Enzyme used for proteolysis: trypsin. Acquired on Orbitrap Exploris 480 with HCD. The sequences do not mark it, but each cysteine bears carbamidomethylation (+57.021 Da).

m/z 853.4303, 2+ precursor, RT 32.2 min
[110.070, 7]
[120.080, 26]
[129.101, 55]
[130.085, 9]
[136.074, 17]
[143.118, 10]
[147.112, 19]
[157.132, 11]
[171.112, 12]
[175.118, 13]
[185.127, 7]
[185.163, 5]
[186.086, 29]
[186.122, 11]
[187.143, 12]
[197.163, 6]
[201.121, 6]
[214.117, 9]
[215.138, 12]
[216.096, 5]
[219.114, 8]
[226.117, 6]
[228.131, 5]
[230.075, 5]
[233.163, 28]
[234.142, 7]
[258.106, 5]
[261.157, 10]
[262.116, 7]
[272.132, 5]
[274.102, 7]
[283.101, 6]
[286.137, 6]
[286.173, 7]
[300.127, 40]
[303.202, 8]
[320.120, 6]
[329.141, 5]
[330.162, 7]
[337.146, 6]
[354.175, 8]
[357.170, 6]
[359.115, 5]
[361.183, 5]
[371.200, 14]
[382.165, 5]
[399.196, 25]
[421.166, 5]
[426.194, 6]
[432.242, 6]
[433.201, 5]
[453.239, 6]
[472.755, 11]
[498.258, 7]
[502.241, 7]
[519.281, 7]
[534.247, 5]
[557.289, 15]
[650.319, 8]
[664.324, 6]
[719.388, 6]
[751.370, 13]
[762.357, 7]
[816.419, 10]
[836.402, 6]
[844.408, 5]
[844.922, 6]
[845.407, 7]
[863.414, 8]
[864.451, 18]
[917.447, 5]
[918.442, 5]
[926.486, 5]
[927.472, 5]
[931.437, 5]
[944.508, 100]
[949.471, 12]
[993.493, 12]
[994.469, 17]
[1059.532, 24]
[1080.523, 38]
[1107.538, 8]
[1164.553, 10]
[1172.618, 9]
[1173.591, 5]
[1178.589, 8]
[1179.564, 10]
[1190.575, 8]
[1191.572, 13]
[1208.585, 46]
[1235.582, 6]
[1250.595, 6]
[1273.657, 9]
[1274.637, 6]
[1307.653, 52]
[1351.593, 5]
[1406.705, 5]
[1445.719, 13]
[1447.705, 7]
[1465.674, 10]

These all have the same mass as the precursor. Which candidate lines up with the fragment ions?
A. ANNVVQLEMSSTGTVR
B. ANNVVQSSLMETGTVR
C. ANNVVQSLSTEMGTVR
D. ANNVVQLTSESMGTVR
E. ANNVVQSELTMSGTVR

(E)

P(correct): 99%
Peaks accounted for: 175.118 -> y1, 186.086 -> b2, 272.132 -> a3, 283.101 -> b3-NH3, 300.127 -> b3, 330.162 -> int SEL, 371.200 -> a4, 382.165 -> b4-NH3, 399.196 -> b4, 498.258 -> b5, 519.281 -> y5, 650.319 -> y6, 751.370 -> y7, 844.408 -> prec-H2O^2, 844.922 -> prec-NH3^2, 864.451 -> y8, 993.493 -> y9, 1080.523 -> y10, 1190.575 -> y11-H2O, 1191.572 -> y11-NH3, 1208.585 -> y11, 1307.653 -> y12, 1406.705 -> y13